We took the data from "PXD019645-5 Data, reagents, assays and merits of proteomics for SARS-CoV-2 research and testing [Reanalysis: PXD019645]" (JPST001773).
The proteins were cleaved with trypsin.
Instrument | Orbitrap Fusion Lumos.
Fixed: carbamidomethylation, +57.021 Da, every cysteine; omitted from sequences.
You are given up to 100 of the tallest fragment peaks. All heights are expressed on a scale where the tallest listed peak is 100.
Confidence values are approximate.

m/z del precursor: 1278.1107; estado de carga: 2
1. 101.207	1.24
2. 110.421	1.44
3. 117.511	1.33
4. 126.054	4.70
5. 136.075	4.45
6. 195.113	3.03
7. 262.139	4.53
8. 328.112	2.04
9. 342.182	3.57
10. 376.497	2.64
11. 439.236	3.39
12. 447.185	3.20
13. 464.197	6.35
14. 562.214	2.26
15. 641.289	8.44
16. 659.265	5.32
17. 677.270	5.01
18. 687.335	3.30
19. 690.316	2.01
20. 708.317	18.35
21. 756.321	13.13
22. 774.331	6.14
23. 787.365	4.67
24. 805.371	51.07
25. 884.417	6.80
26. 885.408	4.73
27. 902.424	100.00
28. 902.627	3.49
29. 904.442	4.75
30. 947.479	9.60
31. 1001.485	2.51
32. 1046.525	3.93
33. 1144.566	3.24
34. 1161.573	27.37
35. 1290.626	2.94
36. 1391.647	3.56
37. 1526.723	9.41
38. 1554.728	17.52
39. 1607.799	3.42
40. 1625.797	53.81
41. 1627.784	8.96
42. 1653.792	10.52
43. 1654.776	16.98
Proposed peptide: RPCFSSLVVDETYVPPPFSDDK
Match probability: 0.99
Close rivals: none close
PTMs: only the fixed ones
Chemical formula: C115H171N27O37S
Calculated mass: 2554.2050 Da
Precursor error: +0.7 ppm
Intensity explained: 83%
Bonds covered: 11 of 21
Measured neutral mass: 2554.207 Da
Peak identities: y(2) (262.139); y(4) (464.197); y(6) (708.317); y(7) (805.371); y(8) (902.424); y(9) (1001.485); b(8) (947.479); b(9) (1046.525); b(10) (1161.573); b(11) (1290.626); b(12) (1391.647); b(13) (1554.728); b(14) (1653.792); y(6)-H2O (690.316); y(7)-H2O (787.365); y(8)-H2O (884.417); y(8)-NH3 (885.408); b(12)-H2O 2+ (687.335); a(13) (1526.723); a(14) (1625.797); internal-PP (195.113); internal-PPF (342.182); internal-PPPF (439.236); internal-PFSD (447.185); internal-PFSDD (562.214); internal-PPPFSD (641.289); internal-PPFSDD (659.265); imm Y (136.075)